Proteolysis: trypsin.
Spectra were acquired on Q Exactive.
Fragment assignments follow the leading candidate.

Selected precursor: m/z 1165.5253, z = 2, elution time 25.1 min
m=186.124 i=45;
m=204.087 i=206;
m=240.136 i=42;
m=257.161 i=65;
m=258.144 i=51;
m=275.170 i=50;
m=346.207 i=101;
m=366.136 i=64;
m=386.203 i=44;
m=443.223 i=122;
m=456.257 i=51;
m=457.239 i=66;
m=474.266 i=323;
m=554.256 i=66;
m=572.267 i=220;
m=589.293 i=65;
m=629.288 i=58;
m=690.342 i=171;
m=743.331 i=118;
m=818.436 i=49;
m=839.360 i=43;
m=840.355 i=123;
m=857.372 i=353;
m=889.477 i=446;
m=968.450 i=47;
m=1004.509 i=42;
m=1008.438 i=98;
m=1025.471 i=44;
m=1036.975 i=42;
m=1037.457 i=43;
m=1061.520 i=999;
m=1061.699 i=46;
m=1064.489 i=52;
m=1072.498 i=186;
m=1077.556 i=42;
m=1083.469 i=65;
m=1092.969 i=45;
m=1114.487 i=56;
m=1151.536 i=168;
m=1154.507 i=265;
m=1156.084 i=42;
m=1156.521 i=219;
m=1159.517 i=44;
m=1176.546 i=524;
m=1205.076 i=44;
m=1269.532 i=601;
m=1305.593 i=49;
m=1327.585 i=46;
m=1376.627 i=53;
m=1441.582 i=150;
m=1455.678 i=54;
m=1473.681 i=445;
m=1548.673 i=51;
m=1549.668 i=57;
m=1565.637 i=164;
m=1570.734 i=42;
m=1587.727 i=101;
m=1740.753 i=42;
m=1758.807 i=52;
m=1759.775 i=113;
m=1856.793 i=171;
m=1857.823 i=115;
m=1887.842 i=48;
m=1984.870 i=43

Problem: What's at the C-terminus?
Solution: K, lysine.

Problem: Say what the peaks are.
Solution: y2 +QK 275.17, y3 +A 346.21, y4 +Q 474.27, y5 +D 589.29, y6 +T 690.34, y7 +K 818.44, y8 +A 889.48, y9 +D 1004.51, y10 +G 1061.52, y11 +D 1176.55, y12 +E 1305.59, y13 +A 1376.63, y14 +P 1473.68, y15 +N 1587.73, y18 +DAN 1887.84, y20++ +GK 1036.98, y21++ +A 1072.50, b5 443.22, b7 +DA 629.29, b8 +N 743.33, b9 +N 857.37, b11 +PA 1025.47, b12 +E 1154.51, b13 +D 1269.53, b15 +GD 1441.58, b19 1856.79, b20 +Q 1984.87, y2-H2O 257.16, y2-NH3 258.14, y4-H2O 456.26, y4-NH3 457.24, y5-NH3 572.27, y11-NH3 1159.52, y14-H2O 1455.68, b9-H2O 839.36, b9-NH3 840.36, b11-NH3 1008.44, b22-H2O++ 1083.47, prec-H2O++ 1156.52, internal-GK 186.12

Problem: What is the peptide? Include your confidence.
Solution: ADAGKDANNPAEDGDAKTDQAQK (confident, 99%)